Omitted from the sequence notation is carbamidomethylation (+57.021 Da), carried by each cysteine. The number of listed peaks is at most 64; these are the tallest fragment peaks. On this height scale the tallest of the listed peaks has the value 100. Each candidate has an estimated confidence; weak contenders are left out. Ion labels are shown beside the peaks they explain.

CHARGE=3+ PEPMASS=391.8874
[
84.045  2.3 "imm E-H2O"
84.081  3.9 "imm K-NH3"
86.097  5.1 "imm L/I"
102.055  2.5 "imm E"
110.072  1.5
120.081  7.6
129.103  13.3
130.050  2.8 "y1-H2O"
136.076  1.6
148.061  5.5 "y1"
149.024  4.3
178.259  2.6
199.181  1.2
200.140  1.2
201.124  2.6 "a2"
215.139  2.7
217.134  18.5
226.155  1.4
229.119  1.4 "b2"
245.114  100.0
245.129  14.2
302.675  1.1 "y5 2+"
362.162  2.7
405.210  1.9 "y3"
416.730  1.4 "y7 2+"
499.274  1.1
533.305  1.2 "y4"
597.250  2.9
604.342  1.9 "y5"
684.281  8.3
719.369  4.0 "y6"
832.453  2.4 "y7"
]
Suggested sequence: VEILDAKTRE (confidence 90%)
Modified residues: none | Molecular formula: C50H88N14O18 | Calculated mass: 1172.6401 Da | Precursor error: +0.2 ppm | Cleavages seen: 7 of 9 | Protein match: Very-long-chain enoyl-CoA reductase (TECR, Q9NZ01)

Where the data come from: Organism of origin: Homo sapiens. The sample: material: cell lysate affinity pull-down; extract: anti-HA pull-down. The protein sample was treated with Glu-C for digestion. Run on Orbitrap Fusion Lumos, fragmented with HCD.